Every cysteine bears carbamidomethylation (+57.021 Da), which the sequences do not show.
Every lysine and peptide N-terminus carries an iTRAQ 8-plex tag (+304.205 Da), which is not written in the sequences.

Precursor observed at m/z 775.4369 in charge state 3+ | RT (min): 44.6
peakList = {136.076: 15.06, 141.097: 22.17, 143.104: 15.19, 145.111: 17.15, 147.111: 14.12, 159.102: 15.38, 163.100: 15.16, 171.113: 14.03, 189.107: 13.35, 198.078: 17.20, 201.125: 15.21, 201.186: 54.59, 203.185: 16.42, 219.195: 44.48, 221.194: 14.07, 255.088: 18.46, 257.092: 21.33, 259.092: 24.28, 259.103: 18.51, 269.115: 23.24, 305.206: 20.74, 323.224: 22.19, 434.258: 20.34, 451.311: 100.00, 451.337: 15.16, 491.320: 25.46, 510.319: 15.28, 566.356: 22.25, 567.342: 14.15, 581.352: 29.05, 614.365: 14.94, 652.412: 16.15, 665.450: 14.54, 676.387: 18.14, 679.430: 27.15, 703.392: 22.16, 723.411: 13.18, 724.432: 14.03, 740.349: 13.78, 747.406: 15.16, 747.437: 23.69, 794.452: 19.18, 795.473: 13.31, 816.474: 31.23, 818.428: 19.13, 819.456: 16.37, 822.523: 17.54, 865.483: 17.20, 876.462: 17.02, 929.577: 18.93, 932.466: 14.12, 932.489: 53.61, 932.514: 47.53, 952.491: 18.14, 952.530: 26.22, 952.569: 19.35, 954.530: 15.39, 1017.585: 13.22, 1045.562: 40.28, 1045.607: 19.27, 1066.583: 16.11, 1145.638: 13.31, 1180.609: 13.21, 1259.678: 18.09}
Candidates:
- ELEAAGGLVDLSADLDK | 0.99
Elemental formula: C87[13C]14H170N24[15N]2O35
Calculated monoisotopic mass: 2323.2732 Da
Error: +6.7 ppm
Matched intensity: 28%
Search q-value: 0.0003
Residues whose order the peaks leave open: L2-E3, A5-G7, V9-D10
Labelled peaks:
b1	434.26
y1	451.31
y2	566.36
b3	676.39
y3	679.43
b4	747.41
y4	794.45
y5	865.48
b7	932.49
y6	952.53
a8	1017.59
b8	1045.56
b10	1259.68

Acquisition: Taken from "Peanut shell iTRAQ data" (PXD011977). The sample is from Arachis hypogaea. Experimental condition: run type: fraction series; material: shell; extract: high-pH reversed-phase peptide fraction; itraq channels: mixed treatment conditions. The protein sample was treated with trypsin for digestion. The data come from TripleTOF 5600.